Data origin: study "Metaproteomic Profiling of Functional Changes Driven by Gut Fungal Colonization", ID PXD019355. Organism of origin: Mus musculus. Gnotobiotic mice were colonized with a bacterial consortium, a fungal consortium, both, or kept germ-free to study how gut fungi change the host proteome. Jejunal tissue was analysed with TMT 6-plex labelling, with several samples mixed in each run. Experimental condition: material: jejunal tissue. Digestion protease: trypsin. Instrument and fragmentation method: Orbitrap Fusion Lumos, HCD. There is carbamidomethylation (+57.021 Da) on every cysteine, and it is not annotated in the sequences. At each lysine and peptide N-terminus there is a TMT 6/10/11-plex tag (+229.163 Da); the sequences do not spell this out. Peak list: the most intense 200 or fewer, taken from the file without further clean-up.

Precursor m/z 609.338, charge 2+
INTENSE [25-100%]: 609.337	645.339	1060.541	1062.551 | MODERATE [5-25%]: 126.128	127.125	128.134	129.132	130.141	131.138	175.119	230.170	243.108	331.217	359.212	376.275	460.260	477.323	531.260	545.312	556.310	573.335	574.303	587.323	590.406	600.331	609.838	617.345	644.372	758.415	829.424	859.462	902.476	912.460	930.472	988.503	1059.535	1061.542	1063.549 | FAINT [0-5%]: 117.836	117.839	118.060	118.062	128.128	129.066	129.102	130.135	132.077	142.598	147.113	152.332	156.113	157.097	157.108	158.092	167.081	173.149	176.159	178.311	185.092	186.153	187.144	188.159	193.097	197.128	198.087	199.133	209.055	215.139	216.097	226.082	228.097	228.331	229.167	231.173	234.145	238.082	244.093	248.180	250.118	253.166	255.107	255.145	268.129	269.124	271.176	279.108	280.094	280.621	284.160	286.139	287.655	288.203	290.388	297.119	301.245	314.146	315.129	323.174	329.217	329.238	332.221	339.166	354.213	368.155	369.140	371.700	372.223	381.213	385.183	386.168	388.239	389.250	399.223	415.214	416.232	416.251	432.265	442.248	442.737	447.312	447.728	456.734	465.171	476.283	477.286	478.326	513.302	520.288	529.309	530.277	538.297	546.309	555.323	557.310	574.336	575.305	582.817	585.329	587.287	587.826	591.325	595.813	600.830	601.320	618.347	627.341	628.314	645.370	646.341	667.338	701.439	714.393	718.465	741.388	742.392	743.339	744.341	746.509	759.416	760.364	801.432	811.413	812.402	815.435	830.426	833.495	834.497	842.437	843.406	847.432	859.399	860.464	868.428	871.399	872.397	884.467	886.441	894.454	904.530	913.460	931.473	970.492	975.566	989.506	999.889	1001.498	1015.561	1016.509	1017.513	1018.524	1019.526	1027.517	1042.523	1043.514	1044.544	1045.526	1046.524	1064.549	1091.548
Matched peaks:
175.119	y1
288.203	y2
389.250	y3
476.283	y4
573.335	y5
644.372	y6
758.415	y7
859.462	y8
359.212	b1
460.260	b2
574.303	b3
645.339	b4
829.424	b6
930.472	b7
157.108	y1-H2O
158.092	y1-NH3
271.176	y2-NH3
372.223	y3-NH3
555.323	y5-H2O
556.310	y5-NH3
741.388	y7-NH3
842.437	y8-NH3
442.248	b2-H2O
628.314	b4-NH3
811.413	b6-H2O
812.402	b6-NH3
912.460	b7-H2O
331.217	a1
432.265	a2
617.345	a4
801.432	a6
902.476	a7
600.331	precursor-H2O++
609.337	precursor++
157.097	int PS-CO
167.081	int PS-H2O
185.092	int PS
187.144	int TI-CO
197.128	int TI-H2O
198.087	int TN-H2O
215.139	int TI
216.097	int TN
268.129	int PST-H2O
286.139	int PST
399.223	int PSTI
230.170	cleaved tag
126.128	reporter ion
127.125	reporter ion
128.128	reporter ion
128.134	reporter ion
129.132	reporter ion
130.135	reporter ion
130.141	reporter ion
131.138	reporter ion
231.173	cleaved tag iso1
332.221	a1 iso1
557.310	y5-NH3 iso1
574.336	y5 iso1
575.305	b3 iso1
600.830	precursor-H2O++ iso1
609.838	precursor++ iso1
618.347	a4 iso1
645.370	y6 iso1
646.341	b4 iso1
742.392	y7-NH3 iso1
759.416	y7 iso1
830.426	b6 iso1
860.464	y8 iso1
913.460	b7-H2O iso1
931.473	b7 iso1
Top hit: ETNAPSTIR 99%
Chemical formula: C48[13C]4H89N14[15N]O18 | Share of listed intensity explained: 60% | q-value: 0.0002 | From protein: Keratin, type I cytoskeletal 20 (Krt20, Q9D312) | Species: Mus musculus | Peptide ends: one end was not made by the enzyme | Residues the ladder does not order: none